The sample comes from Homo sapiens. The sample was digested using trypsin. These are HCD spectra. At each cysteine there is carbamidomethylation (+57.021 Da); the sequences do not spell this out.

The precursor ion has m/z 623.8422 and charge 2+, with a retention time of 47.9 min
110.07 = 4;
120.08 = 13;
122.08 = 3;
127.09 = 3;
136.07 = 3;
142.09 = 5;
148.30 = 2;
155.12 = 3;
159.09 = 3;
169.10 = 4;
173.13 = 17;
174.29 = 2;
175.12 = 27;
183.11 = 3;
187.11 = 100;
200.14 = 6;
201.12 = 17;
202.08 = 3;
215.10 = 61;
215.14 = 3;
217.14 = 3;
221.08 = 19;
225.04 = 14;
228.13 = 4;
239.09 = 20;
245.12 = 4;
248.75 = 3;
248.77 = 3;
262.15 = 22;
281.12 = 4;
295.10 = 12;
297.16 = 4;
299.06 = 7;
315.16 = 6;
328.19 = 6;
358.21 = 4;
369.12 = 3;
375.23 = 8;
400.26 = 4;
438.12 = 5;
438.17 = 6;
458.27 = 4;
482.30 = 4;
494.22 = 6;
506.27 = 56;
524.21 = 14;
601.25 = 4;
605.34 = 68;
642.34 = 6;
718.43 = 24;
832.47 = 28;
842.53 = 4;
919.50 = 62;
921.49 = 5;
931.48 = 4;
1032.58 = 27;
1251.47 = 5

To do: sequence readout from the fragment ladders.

Precursor record: m/z 623.8422 | charge 2+ | neutral mass 1245.670 Da.

The y series is read from the C-terminus and starts from water plus a proton (19.018):
y1 175.12: +156.10 = R
y2 262.15: +87.03 = S
y3 375.23: +113.08 = L/I
y4 506.27: +131.04 = M
y5 605.34: +99.07 = V
y6 718.43: +113.09 = L/I
y7 832.47: +114.04 = N
y8 919.50: +87.03 = S
y9 1032.58: +113.08 = L/I
From: last y ion; to: whole peptide (MH+); difference: 214.10 = a mass that would fit D + V

Reading the b ions from the N-terminus, with a proton (1.007) as the start:
b2 215.10: +214.09 = a mass that would fit D + V
b3 328.19: +113.09 = L/I
b? 642.34: +314.15 = a mass that would fit Q + W

Combined: [214.09 Da]LSNLVMLSR. These steps give only the mass of each gap. Each L may be isoleucine.

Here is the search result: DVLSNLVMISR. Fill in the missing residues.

214.09: DV, 214.095 by calculation
Calculated mass 1245.675 Da; observed 1245.670 Da.

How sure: 99%
Fragment matches:
173.13 internal LS-CO
175.12 y1
183.11 internal LS-H2O
187.11 a2
200.14 internal NL-CO
201.12 internal LS
202.08 internal SN
215.10 b2
228.13 internal NL
245.12 y2-NH3
262.15 y2
297.16 internal LSN-H2O
315.16 internal LSN
328.19 b3
358.21 y3-NH3
375.23 y3
506.27 y4
605.34 y5
642.34 b6
718.43 y6
832.47 y7
919.50 y8
1032.58 y9